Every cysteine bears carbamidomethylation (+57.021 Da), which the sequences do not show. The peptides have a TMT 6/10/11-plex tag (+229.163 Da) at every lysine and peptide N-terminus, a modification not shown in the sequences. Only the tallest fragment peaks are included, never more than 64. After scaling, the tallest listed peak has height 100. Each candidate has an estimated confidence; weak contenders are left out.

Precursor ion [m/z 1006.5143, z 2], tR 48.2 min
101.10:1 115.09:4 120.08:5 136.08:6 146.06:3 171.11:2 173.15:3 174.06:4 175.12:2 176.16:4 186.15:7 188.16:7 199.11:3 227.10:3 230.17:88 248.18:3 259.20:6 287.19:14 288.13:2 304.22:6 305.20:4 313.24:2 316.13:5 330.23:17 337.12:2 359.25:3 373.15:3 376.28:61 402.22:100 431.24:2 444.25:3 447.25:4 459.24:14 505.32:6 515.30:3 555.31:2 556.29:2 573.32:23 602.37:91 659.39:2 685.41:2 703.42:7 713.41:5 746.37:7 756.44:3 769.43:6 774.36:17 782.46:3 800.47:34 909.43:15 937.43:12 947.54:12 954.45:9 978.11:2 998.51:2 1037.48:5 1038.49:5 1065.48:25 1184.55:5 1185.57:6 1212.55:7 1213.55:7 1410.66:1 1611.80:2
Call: GDGPW[Dioxidation]YQFPTPEK
Certainty: 0.90
Monoisotopic mass: 2011.0093 Da; Bonds covered: 12 of 12; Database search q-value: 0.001; Source protein: NADH dehydrogenase [ubiquinone] 1 beta subcomplex subunit 5, mitochondrial (Ndufb5, Q9CQH3); Residues: 164-176; Observed mass: 2011.014 Da
Labelled peaks:
376.28: y1
505.32: y2
602.37: y3
703.42: y4
800.47: y5
947.54: y6
287.19: b1
402.22: b2
459.24: b3
556.29: b4
774.36: b5
937.43: b6
1065.48: b7
1212.55: b8
1410.66: b10
359.25: y1-NH3
685.41: y4-H2O
782.46: y5-H2O
259.20: a1
431.24: a3
746.37: a5
909.43: a6
1037.48: a7
1184.55: a8
171.11: int(PT-CO)
199.11: int(PT)
227.10: int(PE)
288.13: int(PW[Dioxidation]-CO)
316.13: int(PW[Dioxidation])
373.15: int(GPW[Dioxidation])
120.08: immonium F
136.08: immonium Y
230.17: intact tag
1038.49: a7 M+1
1185.57: a8 M+1
1213.55: b8 M+1

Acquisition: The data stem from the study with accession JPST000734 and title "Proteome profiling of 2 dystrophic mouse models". Taxon: Mus musculus. Conditions of this sample: strain: C57BL/6 background; material: tibialis anterior muscle; health: mixed: healthy and Duchenne muscular dystrophy models; time: 80 weeks of age; multiplexed genotypes: wild type, mdx, mdx52 (3 mice each); fraction: IEF fraction 37. Digestion protease: trypsin. Instrument = Q Exactive; fragmentation = HCD.